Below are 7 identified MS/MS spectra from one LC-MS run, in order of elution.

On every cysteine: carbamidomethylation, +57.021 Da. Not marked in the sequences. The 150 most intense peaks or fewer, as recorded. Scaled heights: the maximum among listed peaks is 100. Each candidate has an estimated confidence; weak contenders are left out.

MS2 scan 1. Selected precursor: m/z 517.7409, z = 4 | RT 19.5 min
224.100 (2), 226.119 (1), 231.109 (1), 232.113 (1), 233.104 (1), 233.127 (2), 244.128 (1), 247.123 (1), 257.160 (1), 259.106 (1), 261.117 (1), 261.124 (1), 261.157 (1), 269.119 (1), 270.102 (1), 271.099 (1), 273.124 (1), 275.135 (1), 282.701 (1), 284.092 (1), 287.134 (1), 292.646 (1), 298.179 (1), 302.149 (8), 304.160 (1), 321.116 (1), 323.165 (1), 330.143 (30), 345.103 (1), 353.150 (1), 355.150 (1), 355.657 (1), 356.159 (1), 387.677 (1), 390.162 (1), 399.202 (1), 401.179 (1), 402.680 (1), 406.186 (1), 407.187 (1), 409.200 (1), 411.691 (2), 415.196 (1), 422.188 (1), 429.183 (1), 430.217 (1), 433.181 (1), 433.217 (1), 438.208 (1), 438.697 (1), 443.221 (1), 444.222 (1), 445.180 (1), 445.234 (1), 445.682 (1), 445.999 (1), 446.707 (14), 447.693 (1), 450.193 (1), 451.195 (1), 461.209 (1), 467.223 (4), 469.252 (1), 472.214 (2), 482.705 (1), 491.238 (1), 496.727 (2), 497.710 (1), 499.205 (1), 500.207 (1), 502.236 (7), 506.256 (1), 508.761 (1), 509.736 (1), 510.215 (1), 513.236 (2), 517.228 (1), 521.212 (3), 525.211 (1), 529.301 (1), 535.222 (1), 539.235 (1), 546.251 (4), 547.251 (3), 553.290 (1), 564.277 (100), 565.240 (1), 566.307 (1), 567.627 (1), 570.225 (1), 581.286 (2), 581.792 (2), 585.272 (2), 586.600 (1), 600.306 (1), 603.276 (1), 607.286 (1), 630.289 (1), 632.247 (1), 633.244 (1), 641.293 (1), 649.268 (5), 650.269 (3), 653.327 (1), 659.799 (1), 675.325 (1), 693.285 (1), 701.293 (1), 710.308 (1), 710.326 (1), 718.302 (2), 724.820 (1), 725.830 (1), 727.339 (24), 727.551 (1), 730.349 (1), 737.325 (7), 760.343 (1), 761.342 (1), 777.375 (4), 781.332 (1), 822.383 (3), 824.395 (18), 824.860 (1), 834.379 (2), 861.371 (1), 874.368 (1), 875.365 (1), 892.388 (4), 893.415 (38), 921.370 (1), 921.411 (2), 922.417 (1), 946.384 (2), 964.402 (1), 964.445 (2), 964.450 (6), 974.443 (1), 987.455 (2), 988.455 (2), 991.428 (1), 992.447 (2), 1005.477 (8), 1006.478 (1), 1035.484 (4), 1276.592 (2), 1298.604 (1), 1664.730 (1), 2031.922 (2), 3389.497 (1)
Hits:
* QFKDTDGDGVIDKQDACR - fairly confident
Marked peaks:
mz,ion
259.106,b2-NH3
387.677,b7-H2O++
406.186,y3
445.682,b8-NH3++
482.705,b9++
513.236,precursor-H2O++++
521.212,y4
581.286,y10++
581.792,y10++ 13C
603.276,b5-NH3
630.289,y11-NH3++
632.247,y5-NH3
649.268,y5
650.269,y5 13C
718.302,b6-NH3
724.820,y13++
760.343,y6-NH3
875.365,y7-NH3
892.388,y7
946.384,b9-H2O
964.402,b9
988.455,y8-NH3
1005.477,y8
1006.478,y8 13C
1276.592,y11

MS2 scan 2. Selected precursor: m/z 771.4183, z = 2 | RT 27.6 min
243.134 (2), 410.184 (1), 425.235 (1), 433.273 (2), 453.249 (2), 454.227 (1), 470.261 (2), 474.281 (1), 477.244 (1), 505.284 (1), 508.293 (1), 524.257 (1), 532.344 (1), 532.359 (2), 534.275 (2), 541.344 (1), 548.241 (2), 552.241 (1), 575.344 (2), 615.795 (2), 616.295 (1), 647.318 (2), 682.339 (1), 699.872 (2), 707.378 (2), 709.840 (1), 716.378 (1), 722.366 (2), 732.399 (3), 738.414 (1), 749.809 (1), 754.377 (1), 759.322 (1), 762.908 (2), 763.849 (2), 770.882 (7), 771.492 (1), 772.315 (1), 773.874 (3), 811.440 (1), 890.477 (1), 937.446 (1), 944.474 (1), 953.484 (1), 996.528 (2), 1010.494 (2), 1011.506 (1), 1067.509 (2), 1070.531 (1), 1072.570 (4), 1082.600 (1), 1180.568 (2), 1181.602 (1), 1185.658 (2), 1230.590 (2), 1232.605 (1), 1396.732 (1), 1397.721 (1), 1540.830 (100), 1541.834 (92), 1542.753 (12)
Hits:
* KNNLYVYDVASKK - fairly confident
Marked peaks:
mz,ion
433.273,y4
453.249,b4-NH3
532.344,y5
707.378,y12++
732.399,b6
762.908,precursor-NH3++
1010.494,b8
1011.506,b8 13C
1072.570,y9
1185.658,y10
1396.732,y12-NH3
1541.834,precursor

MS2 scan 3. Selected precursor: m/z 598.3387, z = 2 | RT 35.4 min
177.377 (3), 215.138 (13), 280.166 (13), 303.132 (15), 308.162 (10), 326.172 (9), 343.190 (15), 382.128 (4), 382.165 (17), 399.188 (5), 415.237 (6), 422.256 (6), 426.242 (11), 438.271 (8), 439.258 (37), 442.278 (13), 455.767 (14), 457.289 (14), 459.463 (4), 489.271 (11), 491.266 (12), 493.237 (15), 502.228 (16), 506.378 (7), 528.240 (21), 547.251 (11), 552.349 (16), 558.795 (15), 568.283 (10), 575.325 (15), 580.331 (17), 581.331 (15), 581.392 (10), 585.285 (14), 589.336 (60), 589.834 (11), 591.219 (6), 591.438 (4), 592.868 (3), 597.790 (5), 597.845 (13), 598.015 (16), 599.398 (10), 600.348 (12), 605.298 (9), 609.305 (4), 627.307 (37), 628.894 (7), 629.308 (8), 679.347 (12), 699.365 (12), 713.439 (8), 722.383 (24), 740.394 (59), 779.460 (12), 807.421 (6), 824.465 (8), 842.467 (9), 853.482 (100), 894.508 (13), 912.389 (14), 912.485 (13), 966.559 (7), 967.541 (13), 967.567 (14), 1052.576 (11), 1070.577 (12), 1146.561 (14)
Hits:
* QTILIVEDHK - confident
Marked peaks:
mz,ion
215.138,int(TI)
326.172,b3-NH3
438.271,b4-H2O
439.258,b4-NH3
528.240,y4
589.336,precursor-H2O++
589.834,precursor-H2O++ 13C
609.305,y5-H2O
627.307,y5
722.383,y6-H2O
740.394,y6
779.460,b7-H2O
853.482,y7
966.559,y8

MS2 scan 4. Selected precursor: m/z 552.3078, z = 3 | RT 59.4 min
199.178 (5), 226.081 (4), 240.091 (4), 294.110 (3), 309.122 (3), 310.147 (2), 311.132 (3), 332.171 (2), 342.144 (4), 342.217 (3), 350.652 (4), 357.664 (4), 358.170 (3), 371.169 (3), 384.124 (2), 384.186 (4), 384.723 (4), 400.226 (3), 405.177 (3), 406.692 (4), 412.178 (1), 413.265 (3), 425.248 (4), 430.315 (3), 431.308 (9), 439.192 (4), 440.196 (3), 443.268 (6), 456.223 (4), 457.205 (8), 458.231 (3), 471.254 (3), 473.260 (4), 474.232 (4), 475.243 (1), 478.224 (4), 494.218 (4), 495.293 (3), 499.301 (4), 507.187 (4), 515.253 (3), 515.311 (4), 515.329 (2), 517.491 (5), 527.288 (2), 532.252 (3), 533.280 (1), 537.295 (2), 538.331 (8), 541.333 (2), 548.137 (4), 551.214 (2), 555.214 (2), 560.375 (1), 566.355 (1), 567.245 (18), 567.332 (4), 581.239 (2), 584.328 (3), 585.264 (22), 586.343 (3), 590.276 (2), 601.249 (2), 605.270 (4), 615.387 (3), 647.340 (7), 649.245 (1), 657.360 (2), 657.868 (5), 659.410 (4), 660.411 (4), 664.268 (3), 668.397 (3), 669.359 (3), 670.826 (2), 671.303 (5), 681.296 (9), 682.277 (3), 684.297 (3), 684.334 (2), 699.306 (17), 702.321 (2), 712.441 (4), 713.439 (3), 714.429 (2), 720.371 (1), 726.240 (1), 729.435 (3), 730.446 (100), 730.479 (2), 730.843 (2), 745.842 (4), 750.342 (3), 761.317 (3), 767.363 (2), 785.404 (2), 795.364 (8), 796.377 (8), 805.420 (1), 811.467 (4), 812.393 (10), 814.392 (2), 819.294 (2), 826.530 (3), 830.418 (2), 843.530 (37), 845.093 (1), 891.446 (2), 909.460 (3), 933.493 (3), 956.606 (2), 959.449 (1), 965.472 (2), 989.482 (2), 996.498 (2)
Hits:
* QQAEQNLIATQGLIK - fairly confident
Marked peaks:
mz,ion
311.132,b3-NH3
358.170,int(ATQG)
413.265,y8-H2O++
439.192,b4-H2O
457.205,b4
541.333,y5-NH3
585.264,b5
659.410,y6
681.296,b6-H2O
682.277,b6-NH3
699.306,b6
712.441,y7-H2O
730.446,y7
795.364,b7-NH3
812.393,b7
843.530,y8
956.606,y9

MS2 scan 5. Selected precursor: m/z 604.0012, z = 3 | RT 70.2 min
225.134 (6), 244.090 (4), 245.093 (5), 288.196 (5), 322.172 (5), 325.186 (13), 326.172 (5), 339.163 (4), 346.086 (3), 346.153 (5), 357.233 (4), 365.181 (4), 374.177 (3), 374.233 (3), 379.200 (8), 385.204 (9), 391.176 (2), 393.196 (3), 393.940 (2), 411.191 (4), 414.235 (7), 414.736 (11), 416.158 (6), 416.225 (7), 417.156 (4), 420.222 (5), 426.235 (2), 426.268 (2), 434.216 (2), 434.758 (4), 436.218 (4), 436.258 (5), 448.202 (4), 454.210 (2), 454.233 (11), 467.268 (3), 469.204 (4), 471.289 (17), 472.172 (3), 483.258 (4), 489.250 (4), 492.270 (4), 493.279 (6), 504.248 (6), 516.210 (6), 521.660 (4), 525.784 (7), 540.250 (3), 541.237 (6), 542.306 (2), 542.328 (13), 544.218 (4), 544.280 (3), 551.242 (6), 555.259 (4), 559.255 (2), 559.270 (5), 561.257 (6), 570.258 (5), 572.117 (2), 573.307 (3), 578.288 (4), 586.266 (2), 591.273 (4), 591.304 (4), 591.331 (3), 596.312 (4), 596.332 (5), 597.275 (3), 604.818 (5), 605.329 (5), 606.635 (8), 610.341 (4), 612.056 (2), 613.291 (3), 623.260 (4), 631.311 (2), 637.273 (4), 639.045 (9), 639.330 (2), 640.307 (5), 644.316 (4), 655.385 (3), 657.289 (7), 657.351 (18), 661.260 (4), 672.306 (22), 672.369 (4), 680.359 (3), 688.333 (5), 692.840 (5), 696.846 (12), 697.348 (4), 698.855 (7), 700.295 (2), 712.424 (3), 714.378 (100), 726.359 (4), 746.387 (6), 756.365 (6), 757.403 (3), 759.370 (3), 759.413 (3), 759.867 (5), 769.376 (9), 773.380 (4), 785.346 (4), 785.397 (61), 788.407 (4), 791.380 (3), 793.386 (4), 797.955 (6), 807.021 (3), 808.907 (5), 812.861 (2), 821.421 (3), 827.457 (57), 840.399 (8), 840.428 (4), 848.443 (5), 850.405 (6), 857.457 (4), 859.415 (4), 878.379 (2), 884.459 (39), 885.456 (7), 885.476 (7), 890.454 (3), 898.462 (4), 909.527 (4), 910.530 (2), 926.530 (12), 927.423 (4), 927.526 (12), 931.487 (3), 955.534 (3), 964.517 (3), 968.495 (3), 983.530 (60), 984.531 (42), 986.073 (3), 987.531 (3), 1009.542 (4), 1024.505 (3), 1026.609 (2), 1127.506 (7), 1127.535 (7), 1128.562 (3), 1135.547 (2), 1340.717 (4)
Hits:
* KAGDWGGIVVLGDAPINK - fairly confident
Marked peaks:
mz,ion
244.090,int(AGD)
325.186,int(PIN)
374.233,y3
393.196,b8++
414.235,y8++
416.158,int(GDWG)
434.216,b9-NH3++
471.289,y4
483.258,b10-H2O++
492.270,b10++
540.250,b5-H2O
541.237,b5-NH3
542.328,y5
597.275,b6-H2O
644.316,a7
657.351,y6
672.306,b7
714.378,y7
757.403,a8
785.397,b8
827.457,y8
884.459,b9
885.456,b9 13C
926.530,y9
927.526,y9 13C
955.534,a10
983.530,b10
984.531,b10 13C

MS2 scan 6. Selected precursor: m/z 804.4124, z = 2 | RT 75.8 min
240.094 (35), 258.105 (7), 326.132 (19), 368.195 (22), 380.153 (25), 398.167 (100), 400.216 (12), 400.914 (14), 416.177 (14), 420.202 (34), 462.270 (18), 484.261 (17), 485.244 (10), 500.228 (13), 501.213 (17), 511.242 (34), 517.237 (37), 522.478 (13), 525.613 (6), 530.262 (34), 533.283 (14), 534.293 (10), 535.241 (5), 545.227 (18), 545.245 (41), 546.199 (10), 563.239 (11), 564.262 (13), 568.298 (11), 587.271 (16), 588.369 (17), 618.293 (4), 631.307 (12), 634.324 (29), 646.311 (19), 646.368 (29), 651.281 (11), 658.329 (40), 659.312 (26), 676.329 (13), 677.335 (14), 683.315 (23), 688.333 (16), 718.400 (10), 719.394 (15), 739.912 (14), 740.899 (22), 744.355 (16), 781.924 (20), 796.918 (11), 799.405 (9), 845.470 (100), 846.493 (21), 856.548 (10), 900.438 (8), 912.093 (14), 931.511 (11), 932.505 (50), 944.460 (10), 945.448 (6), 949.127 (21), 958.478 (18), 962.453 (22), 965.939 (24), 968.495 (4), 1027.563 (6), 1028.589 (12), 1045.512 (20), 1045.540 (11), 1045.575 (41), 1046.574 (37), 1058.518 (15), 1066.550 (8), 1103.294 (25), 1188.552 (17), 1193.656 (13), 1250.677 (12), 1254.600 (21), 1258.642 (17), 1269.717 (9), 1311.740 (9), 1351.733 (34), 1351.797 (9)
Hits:
* EQTGFLSQALLNMR - confident
Marked peaks:
mz,ion
240.094,b2-H2O
258.105,b2
398.167,b4-H2O
400.216,int(LSQA)
416.177,b4
420.202,y3
533.283,y4
545.227,b5-H2O
563.239,b5
646.368,y5
658.329,b6-H2O
659.312,b6-NH3
676.329,b6
845.470,y7
932.505,y8
944.460,b9-H2O
962.453,b9
1027.563,y9-H2O
1045.575,y9
1046.574,y9 13C
1058.518,b10-NH3

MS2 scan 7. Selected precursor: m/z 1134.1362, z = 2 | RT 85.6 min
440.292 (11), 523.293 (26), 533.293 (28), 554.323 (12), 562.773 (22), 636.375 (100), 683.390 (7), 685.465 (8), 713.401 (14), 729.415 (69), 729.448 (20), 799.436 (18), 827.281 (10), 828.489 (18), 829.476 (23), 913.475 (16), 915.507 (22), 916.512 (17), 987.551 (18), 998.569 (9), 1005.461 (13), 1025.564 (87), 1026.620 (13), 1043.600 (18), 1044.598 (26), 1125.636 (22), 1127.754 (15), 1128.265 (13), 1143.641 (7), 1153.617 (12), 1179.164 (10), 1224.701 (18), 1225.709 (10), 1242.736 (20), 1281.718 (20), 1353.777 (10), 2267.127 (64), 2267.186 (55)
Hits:
* (-17.03)-QALVQIYNIVVGASVPVSLDAK - confident
Marked peaks:
mz,ion
523.293,b5
533.293,y5
636.375,b6
729.415,y7
799.436,b7
828.489,y8
913.475,b8
915.507,y9
916.512,y9 13C
1025.564,y11-H2O
1125.636,b10
1224.701,b11
1225.709,b11 13C
1281.718,b12

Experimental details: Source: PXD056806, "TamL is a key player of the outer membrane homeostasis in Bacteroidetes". This one is from Flavobacterium johnsoniae. Recorded for this sample: medium: CYE medium. Peptides were produced with trypsin as the protease. The data come from timsTOF Pro.